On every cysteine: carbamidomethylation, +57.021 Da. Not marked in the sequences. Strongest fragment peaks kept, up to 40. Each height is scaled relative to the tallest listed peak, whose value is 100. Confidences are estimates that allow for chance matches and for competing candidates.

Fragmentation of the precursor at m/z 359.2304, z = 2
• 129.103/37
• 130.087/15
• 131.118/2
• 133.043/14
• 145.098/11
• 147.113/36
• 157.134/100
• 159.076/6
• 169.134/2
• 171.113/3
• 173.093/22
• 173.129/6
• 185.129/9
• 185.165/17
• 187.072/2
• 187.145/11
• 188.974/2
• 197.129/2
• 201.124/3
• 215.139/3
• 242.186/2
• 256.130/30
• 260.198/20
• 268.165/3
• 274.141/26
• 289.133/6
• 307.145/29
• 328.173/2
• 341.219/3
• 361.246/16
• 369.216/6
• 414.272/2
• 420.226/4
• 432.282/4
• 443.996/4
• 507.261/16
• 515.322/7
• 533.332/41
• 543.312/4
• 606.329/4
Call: AITATLK
Reliability: 98%
Modifications: none
Elemental formula: C32H60N8O10
Monoisotopic mass: 716.4432 Da
Mass error: +4.2 ppm
Explained intensity: 75%
Bonds covered: 5 of 6
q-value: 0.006
Measured neutral mass: 716.446 Da
Order taken from the database: A1-I2
Peak labels: 147.113 y1, 260.198 y2, 361.246 y3, 432.282 y4, 533.332 y5, 185.129 b2, 129.103 y1-H2O, 130.087 y1-NH3, 242.186 y2-H2O, 414.272 y4-H2O, 515.322 y5-H2O, 268.165 b3-H2O, 157.134 a2, 145.098 internal TA-CO, 173.093 internal TA, 187.145 internal IT-CO, 197.129 internal IT-H2O, 215.139 internal IT, 256.130 internal TAT-H2O, 274.141 internal TAT

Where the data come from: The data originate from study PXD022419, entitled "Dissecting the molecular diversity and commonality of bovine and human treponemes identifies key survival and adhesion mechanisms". The sample: material: cell pellet. Cleavage enzyme: trypsin. Acquisition was done on Q Exactive.